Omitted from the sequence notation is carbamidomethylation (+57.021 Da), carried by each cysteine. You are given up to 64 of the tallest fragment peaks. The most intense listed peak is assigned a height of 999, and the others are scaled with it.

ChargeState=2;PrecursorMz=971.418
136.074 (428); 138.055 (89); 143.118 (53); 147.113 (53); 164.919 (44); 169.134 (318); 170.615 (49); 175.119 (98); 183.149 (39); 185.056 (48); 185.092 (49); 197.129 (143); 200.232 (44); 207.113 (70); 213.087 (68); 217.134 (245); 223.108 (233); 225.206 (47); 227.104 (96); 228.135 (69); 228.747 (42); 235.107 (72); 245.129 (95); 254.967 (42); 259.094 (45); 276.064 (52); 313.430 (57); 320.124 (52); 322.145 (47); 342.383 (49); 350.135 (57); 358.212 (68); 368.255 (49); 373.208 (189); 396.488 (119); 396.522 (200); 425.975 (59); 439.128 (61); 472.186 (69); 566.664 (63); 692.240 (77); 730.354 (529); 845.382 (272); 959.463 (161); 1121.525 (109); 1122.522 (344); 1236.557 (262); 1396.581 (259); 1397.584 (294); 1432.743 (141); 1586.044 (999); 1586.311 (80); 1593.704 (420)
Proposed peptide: YADPVCDYIDASSYFR
Probability correct: 0.99
PTMs: only the fixed ones | Molecular formula: C87H120N20O29S | Calculated monoisotopic mass: 1940.8251 Da | Share of listed intensity explained: 33% | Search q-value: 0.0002 | Precursor neutral mass: 1940.821 Da
Assigned peaks: y1 at 175.119, y6 at 730.354, y7 at 845.382, y9 at 1121.525, y10 at 1236.557, y11 at 1396.581, b2 at 235.107, b3 at 350.135, a2 at 207.113, int. CDY at 439.128, int. DPVC at 472.186, Y immonium at 136.074, y11 13C at 1397.584

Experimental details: Species of origin: Schistosoma mansoni. Sample details: material: esophageal fragment; time: adult, 45 days after mouse infection. Digestion enzyme: trypsin.